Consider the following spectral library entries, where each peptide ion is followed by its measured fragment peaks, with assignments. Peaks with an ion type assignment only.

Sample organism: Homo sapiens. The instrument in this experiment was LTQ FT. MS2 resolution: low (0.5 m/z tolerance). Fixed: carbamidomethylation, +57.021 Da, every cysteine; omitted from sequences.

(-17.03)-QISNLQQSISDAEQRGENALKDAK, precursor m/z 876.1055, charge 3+
426.17 : 18.5 b4, 539.28 : 57.9 b5, 540.21 : 16.3 b5 isotope, 615.63 : 21.5 y11 2+,
679.91 : 7.9 y12 2+, 715.76 : 71.2 y13 2+, 772.90 : 32.9 y14 2+, 795.58 : 26.5 b7 or y22-H2O 3+,
801.72 : 26.2 y22 3+, 816.71 : 100.0 y15 2+, 916.48 : 60.5 y17 2+, 977.52 : 10.6 b9-H2O,
980.78 : 69.8 y18 2+, 1026.91 : 13.6 b19 2+, 1044.82 : 70.4 y19 2+, 1092.17 : 8.1 y20-H2O 2+,
1205.06 : 74.4 b22 2+, 1240.96 : 11.0 b23 2+
Estimated confidence: 99%

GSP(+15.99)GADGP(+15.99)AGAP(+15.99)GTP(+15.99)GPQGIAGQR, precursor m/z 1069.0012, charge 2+
360.38 : 3.7 y3, 431.31 : 5.3 y4, 501.12 : 2.6 b6, 540.12 : 2.1 b7-H2O,
601.50 : 3.5 y6, 790.61 : 4.6 y17 2+, 809.91 : 17.2 y18-H2O 2+, 819.17 : 97.6 y18 2+,
826.57 : 4.2 y8, 852.52 : 13.7 b11-H2O, 853.51 : 2.9 b11-H2O isotope, 870.40 : 7.4 b11,
871.51 : 2.4 b11 isotope, 876.60 : 11.7 y19 2+, 883.53 : 3.7 y9, 911.99 : 3.0 y20 2+,
979.41 : 3.8 y10-NH3, 996.86 : 100.0 y22 2+, 1060.24 : 31.7 precursor-H2O 2+, 1097.52 : 3.2 y11,
1123.40 : 17.1 b14-H2O, 1124.50 : 3.8 b14-H2O isotope, 1141.47 : 6.2 b14, 1267.62 : 62.0 y13,
1268.67 : 24.4 y13 isotope, 1408.64 : 2.1 b17, 1579.90 : 5.6 y17, 1581.04 : 2.7 y17 isotope,
1619.81 : 3.3 y18-NH3, 1636.78 : 13.2 y18, 1637.86 : 5.8 y18 isotope, 1688.72 : 2.6 b20-H2O,
1944.88 : 2.1 b23-H2O
Estimated confidence: 98%